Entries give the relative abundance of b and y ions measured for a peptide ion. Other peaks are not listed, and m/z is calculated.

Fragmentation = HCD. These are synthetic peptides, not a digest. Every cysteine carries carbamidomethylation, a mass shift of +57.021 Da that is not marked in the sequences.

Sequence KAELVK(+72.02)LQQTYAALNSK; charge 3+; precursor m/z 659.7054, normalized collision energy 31
147.113; 780 (y(1))
200.139; 160 (b(2))
234.145; 115 (y(2))
271.171; 82 (b(5)++)
329.182; 244 (b(3))
348.188; 101 (y(3))
371.229; 964 (b(6)++)
442.266; 194 (b(4))
461.272; 533 (y(4))
498.261; 78 (y(9)++)
532.309; 552 (y(5))
541.334; 685 (b(5))
603.346; 999 (y(6))
606.353; 120 (b(10)++)
741.451; 482 (b(6))
758.922; 34 (b(13)++)
766.409; 666 (y(7))
768.425; 43 (y(13)++)
854.535; 368 (b(7))
867.457; 403 (y(8))
872.486; 36 (b(15)++)
925.007; 24 (y(16)++)
995.516; 635 (y(9))
1110.652; 48 (b(9))
1123.574; 97 (y(10))
1629.921; 23 (b(14))

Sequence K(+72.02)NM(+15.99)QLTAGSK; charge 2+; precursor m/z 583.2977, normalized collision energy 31
147.113; 374 (y(1))
234.145; 225 (y(2))
291.166; 637 (y(3))
315.166; 765 (b(2))
352.701; 12 (y(7)++)
362.203; 669 (y(4))
402.700; 7 (b(6)++)
426.218; 55 (y(8)++)
462.202; 247 (b(3))
463.251; 999 (y(5))
466.729; 12 (b(8)++)
483.240; 70 (y(9)++)
576.335; 499 (y(6))
590.260; 69 (b(4))
703.344; 55 (b(5))
704.394; 605 (y(7))
804.392; 12 (b(6))
851.429; 544 (y(8))
875.429; 49 (b(7))
965.472; 532 (y(9))
1019.483; 34 (b(9))

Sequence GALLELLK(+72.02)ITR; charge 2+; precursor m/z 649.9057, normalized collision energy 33
175.119; 999 (y(1))
242.150; 351 (b(3))
589.367; 280 (y(4))
702.451; 159 (y(5))
815.535; 211 (y(6))
944.578; 402 (y(7))
1057.662; 139 (y(8))

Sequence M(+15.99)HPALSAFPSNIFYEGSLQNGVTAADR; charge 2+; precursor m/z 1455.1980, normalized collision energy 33
175.119; 530 (y(1))
285.102; 999 (b(2))
382.154; 178 (b(3))
453.191; 438 (b(4))
566.276; 404 (b(5))
653.308; 195 (b(6))
689.358; 318 (y(7))
871.413; 507 (b(8))
931.459; 209 (y(9))
1188.597; 591 (y(12))
1317.639; 339 (y(13))
1480.703; 484 (y(14))
1627.771; 336 (y(15))

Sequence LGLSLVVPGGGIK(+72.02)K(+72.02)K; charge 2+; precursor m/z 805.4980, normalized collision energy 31
147.113; 54 (y(1))
171.113; 20 (b(2))
284.197; 95 (b(3))
347.229; 99 (y(2))
371.229; 212 (b(4))
464.777; 76 (y(8)++)
484.313; 66 (b(5))
547.345; 105 (y(3))
583.381; 91 (b(6))
682.450; 23 (b(7))
720.445; 5 (y(13)++)
774.472; 9 (y(6))
831.493; 26 (y(7))
928.546; 999 (y(8))
1027.615; 274 (y(9))
1126.683; 111 (y(10))
1239.767; 18 (y(11))
1326.799; 24 (y(12))

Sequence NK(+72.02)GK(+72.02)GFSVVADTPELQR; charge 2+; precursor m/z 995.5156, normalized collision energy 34
175.119; 282 (y(1))
303.178; 52 (y(2))
315.166; 947 (b(2))
372.188; 239 (b(3))
416.262; 158 (y(3))
572.304; 117 (b(4))
629.325; 64 (b(5))
642.357; 500 (y(5))
743.405; 999 (y(6))
776.394; 68 (b(6))
858.432; 261 (y(7))
929.469; 636 (y(8))
1028.537; 732 (y(9))
1127.605; 304 (y(10))
1214.638; 763 (y(11))
1361.706; 250 (y(12))
1418.727; 852 (y(13))
1618.844; 117 (y(14))
1675.865; 474 (y(15))

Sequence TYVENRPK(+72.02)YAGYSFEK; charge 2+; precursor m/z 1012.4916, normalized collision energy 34
147.113; 819 (y(1))
265.118; 999 (b(2))
276.155; 532 (y(2))
423.224; 600 (y(3))
510.256; 486 (y(4))
730.341; 221 (y(6))
763.373; 440 (b(6))
801.378; 339 (y(7))
801.383; 339 (b(13)++)
880.436; 184 (y(14)++)
1060.542; 344 (b(8))
1223.605; 442 (b(9))
1294.643; 467 (b(10))
1351.664; 567 (b(11))
1514.727; 394 (b(12))
1601.759; 441 (b(13))
1660.797; 191 (y(13))
1748.828; 305 (b(14))
1877.870; 257 (b(15))

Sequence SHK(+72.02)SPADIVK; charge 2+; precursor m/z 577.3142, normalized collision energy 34
147.113; 300 (y(1))
225.098; 999 (b(2))
246.181; 185 (y(2))
305.153; 8 (b(5)++)
340.672; 26 (b(6)++)
359.265; 121 (y(3))
398.185; 97 (b(7)++)
425.214; 465 (b(3))
454.727; 28 (b(8)++)
474.292; 56 (y(4))
512.246; 207 (b(4))
533.798; 193 (y(9)++)
545.329; 8 (y(5))
642.382; 303 (y(6))
680.336; 28 (b(6))
729.414; 441 (y(7))
795.363; 389 (b(7))
908.447; 305 (b(8))
929.530; 557 (y(8))
1007.516; 72 (b(9))

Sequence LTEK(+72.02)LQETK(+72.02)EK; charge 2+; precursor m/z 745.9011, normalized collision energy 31
147.113; 259 (y(1))
215.139; 320 (b(2))
276.155; 167 (y(2))
344.182; 118 (b(3))
474.256; 24 (y(7)++)
476.271; 268 (y(3))
544.298; 318 (b(4))
574.314; 119 (y(8)++)
577.319; 533 (y(4))
638.835; 40 (y(9)++)
657.382; 36 (b(5))
672.848; 7 (b(10)++)
689.359; 311 (y(10)++)
706.362; 529 (y(5))
785.440; 31 (b(6))
834.420; 813 (y(6))
947.504; 999 (y(7))
1015.531; 4 (b(8))
1147.620; 397 (y(8))
1215.647; 19 (b(9))
1276.663; 342 (y(9))
1377.711; 115 (y(10))

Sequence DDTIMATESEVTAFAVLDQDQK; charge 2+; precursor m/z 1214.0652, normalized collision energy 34
332.109; 833 (b(3))
633.284; 999 (y(5))
746.368; 929 (y(6))
845.436; 664 (y(7))
916.473; 855 (y(8))
1235.627; 695 (y(11))

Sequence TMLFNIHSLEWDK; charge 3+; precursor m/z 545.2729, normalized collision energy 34
147.113; 466 (y(1))
233.095; 545 (b(2))
262.140; 367 (y(2))
448.219; 430 (y(3))
457.722; 389 (y(7)++)
514.264; 104 (y(8)++)
571.285; 223 (y(9)++)
577.262; 170 (y(4))
644.820; 517 (y(10)++)
690.346; 174 (y(5))
701.362; 169 (y(11)++)
766.882; 50 (y(12)++)
777.378; 879 (y(6))
914.437; 999 (y(7))
1027.521; 259 (y(8))
1141.564; 374 (y(9))
1288.632; 84 (y(10))

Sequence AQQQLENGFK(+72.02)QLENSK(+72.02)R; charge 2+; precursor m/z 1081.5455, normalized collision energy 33
175.119; 485 (y(1))
200.103; 558 (b(2))
328.162; 418 (b(3))
375.235; 178 (y(2))
456.220; 319 (b(4))
462.267; 232 (y(3))
569.304; 156 (b(5))
576.310; 663 (y(4))
705.353; 580 (y(5))
818.437; 604 (y(6))
946.495; 754 (y(7))
1146.611; 676 (y(8))
1293.680; 203 (y(9))
1350.701; 999 (y(10))
1464.744; 637 (y(11))
1593.787; 704 (y(12))
1706.871; 344 (y(13))
1834.929; 85 (y(14))

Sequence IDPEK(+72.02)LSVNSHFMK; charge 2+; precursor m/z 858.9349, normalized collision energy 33
147.113; 102 (y(1))
229.118; 84 (b(2))
278.153; 160 (y(2))
326.171; 16 (b(3))
425.222; 179 (y(3))
428.227; 106 (b(7)++)
455.214; 43 (b(4))
531.774; 9 (y(9)++)
562.281; 143 (y(4))
631.832; 99 (y(10)++)
649.313; 152 (y(5))
655.330; 204 (b(5))
696.353; 54 (y(11)++)
744.879; 671 (y(12)++)
763.356; 258 (y(6))
768.414; 50 (b(6))
802.393; 53 (y(13)++)
855.446; 10 (b(7))
862.424; 217 (y(7))
949.456; 999 (y(8))
1062.540; 728 (y(9))
1262.656; 418 (y(10))
1391.699; 155 (y(11))
1439.717; 12 (b(12))
1488.752; 151 (y(12))
1603.778; 12 (y(13))

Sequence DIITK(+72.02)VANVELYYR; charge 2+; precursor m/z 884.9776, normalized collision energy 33
175.119; 130 (y(1))
229.118; 348 (b(2))
338.182; 122 (y(2))
342.202; 142 (b(3))
443.250; 91 (b(4))
501.246; 131 (y(3))
614.330; 168 (y(4))
643.366; 67 (b(5))
742.435; 36 (b(6))
743.372; 239 (y(5))
813.472; 14 (b(7))
842.441; 115 (y(6))
927.515; 11 (b(8))
956.484; 315 (y(7))
1026.583; 26 (b(9))
1027.521; 999 (y(8))
1126.589; 831 (y(9))
1326.705; 281 (y(10))
1427.753; 452 (y(11))
1540.837; 59 (y(12))